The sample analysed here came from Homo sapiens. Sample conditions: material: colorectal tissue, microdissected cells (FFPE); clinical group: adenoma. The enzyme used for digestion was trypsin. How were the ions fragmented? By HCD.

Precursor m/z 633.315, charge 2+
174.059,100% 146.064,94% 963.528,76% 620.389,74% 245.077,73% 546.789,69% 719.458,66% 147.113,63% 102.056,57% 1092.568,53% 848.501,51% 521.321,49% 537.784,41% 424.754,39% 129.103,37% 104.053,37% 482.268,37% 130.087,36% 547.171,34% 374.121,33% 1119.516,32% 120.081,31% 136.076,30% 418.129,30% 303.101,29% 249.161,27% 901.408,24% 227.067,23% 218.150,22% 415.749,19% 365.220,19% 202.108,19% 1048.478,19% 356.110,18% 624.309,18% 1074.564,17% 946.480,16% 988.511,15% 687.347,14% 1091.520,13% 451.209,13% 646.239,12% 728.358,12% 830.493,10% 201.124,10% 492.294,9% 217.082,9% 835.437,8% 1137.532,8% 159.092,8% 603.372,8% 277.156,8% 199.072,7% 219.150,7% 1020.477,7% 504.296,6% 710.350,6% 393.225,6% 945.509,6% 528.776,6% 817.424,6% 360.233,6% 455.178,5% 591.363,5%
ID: [+42.0106]-MEDEVVRFAK [99%]
Chemical formula: C55H88N14O18S
Backbone bonds with an ion: 9 of 9
Observed mass: 1264.615 Da
Ions assigned:
ion	m/z
y_1	147.113
y_2	218.150
y_3	365.220
y_4	521.321
y_5	620.389
y_6	719.458
y_6²⁺	360.233
y_7	848.501
y_7²⁺	424.754
y_8	963.528
y_8²⁺	482.268
y_9	1092.568
y_9²⁺	546.789
b_1	174.059
b_2	303.101
b_3	418.129
b_4	547.171
b_5	646.239
b_7	901.408
b_7²⁺	451.209
b_8	1048.478
b_9	1119.516
y_1-H2O	129.103
y_1-NH3	130.087
y_2-NH3	201.124
y_4-NH3	504.296
y_7-H2O	830.493
y_7-H2O²⁺	415.749
y_8-H2O	945.509
y_9-H2O	1074.564
y_9-H2O²⁺	537.784
a_1	146.064
a_9	1091.520
precursor-H2O²⁺	624.309
ED-CO internal	217.082
ED-H2O internal	227.067
ED internal	245.077
EDE-H2O internal	356.110
EDE internal	374.121
Imm-E	102.056
Imm-M	104.053
Imm-F	120.081